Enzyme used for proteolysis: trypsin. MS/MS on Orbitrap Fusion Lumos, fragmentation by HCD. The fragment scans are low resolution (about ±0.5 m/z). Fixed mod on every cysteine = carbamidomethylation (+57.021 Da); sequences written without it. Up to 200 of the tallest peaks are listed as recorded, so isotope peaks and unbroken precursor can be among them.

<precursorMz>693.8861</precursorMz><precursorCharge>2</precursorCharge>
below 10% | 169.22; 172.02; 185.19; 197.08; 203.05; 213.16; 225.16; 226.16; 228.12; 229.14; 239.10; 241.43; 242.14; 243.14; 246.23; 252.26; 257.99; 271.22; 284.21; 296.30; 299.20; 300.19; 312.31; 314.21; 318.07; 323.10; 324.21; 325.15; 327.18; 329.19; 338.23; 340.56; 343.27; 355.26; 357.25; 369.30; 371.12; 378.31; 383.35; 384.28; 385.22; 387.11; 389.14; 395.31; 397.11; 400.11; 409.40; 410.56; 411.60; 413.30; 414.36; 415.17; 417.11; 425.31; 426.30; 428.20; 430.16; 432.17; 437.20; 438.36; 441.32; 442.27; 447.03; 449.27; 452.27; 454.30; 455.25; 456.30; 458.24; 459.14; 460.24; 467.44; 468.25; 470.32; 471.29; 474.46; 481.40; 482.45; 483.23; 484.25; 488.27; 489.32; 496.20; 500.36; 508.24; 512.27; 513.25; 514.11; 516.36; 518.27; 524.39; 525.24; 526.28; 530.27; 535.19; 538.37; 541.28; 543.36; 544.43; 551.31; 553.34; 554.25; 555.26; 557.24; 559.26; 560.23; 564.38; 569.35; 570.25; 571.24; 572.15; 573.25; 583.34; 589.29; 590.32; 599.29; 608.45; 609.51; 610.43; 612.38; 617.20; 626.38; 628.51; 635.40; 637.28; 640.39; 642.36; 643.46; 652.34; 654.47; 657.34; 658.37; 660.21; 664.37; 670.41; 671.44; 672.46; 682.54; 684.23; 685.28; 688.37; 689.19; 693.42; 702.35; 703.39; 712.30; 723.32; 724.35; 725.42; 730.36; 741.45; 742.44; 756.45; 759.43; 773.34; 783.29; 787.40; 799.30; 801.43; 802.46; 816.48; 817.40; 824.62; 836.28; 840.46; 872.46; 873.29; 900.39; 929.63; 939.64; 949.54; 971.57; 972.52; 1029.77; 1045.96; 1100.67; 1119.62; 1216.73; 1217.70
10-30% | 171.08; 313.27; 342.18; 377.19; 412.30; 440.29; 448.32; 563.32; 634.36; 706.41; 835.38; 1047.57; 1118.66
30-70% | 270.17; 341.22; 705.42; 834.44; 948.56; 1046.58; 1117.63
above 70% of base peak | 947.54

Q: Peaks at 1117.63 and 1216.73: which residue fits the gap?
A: gap=99.10; residue=valine (V); residue mass=99.07

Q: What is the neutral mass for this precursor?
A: The neutral mass is 1385.758 Da, from (m/z − 1.00728) × 2.

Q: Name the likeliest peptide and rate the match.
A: GLVAVIEAADAMVK (0.99)

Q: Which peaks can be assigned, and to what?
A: 171.08 is b2; 242.14 is a3; 246.23 is y2; 270.17 is b3; 313.27 is a4; 341.22 is b4; 377.19 is y3; 378.31 is y3 M+1; 412.30 is a5; 440.29 is b5; 441.32 is b5 M+1; 448.32 is y4; 449.27 is y4 M+1; 553.34 is b6; 563.32 is y5; 564.38 is y5 M+1; 634.36 is y6; 635.40 is y6 M+1; 654.47 is a7; 682.54 is b7; 688.37 is y7-NH3; 689.19 is y7-NH3 M+1; 705.42 is y7; 706.41 is y7 M+1; 816.48 is y8-H2O; 834.44 is y8; 835.38 is y8 M+1; 947.54 is y9; 948.56 is y9 M+1; 1046.58 is y10; 1047.57 is y10 M+1; 1117.63 is y11; 1118.66 is y11 M+1; 1216.73 is y12; 1217.70 is y12 M+1